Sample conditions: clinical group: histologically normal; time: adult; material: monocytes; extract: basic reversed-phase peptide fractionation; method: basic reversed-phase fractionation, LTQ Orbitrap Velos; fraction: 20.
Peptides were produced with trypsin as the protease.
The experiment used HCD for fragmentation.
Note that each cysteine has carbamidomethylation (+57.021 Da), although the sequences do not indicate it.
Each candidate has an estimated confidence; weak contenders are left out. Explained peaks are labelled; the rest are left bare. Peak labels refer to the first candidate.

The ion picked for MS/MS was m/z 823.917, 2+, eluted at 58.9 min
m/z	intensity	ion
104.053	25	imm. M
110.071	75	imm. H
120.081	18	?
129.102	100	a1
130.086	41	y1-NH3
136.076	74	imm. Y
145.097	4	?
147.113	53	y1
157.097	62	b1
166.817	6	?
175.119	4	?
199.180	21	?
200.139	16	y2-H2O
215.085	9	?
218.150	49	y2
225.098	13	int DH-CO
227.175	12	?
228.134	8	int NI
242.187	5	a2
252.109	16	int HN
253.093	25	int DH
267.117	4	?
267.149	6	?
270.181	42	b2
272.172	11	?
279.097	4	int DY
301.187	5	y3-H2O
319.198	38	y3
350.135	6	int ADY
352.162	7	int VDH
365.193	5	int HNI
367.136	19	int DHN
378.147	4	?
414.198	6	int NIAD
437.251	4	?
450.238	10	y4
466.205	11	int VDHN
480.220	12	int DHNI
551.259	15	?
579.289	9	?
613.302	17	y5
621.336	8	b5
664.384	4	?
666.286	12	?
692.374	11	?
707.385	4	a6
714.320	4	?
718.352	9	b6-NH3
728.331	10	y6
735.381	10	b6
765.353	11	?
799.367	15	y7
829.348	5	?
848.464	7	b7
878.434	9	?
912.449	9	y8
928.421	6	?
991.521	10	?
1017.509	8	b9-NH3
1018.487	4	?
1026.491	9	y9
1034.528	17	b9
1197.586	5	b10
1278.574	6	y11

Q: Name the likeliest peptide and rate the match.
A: (carb)-LIVDHNIADYMTAK
Conf.: 99%

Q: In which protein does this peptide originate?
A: Pre-mRNA-processing-splicing factor 8 (PRPF8, Q6P2Q9), residues 999 to 1012.

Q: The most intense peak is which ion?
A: The peak at m/z 129.102 belongs to a1, i.e. the first residue (L), charge 1+, minus CO.

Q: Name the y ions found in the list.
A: y1, y2, y3, y4, y5, y6, y7, y8, y9 and y11.